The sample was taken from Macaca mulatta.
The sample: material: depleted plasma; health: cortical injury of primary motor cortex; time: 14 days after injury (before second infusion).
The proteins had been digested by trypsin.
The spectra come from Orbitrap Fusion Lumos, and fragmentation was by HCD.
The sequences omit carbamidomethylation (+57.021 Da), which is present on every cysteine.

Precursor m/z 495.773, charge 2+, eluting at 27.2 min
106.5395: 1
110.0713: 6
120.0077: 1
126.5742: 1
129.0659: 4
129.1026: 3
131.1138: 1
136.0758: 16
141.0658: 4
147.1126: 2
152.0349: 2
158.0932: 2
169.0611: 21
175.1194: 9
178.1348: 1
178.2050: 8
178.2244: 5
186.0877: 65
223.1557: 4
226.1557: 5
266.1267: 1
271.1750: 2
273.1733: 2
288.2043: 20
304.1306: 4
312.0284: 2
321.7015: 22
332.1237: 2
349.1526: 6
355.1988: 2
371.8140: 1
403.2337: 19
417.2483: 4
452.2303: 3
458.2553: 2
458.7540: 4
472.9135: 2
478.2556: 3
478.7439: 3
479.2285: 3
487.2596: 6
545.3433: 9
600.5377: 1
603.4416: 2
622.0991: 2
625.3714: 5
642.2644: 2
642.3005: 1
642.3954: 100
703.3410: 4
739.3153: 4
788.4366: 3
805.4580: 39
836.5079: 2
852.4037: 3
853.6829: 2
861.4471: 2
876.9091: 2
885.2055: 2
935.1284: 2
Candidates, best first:
1. GQYPKELR	secure
Monoisotopic mass: 989.5294 Da | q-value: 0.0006 | Cleavage: one end was not made by the enzyme
What each peak is:
mz,ion
136.0758,Imm-Y
158.0932,a2
169.0611,b2-NH3
175.1194,y1
186.0877,b2
226.1557,int. PK
271.1750,y2-NH3
273.1733,y4 2+
288.2043,y2
321.7015,y5 2+
332.1237,b3-NH3
349.1526,b3
355.1988,int. PKE
403.2337,y6 2+
417.2483,y3
458.2553,y7-H2O 2+
458.7540,y7-NH3 2+
487.2596,parent-NH3 2+
545.3433,y4
625.3714,y5-NH3
642.3954,y5
703.3410,b6
788.4366,y6-NH3
805.4580,y6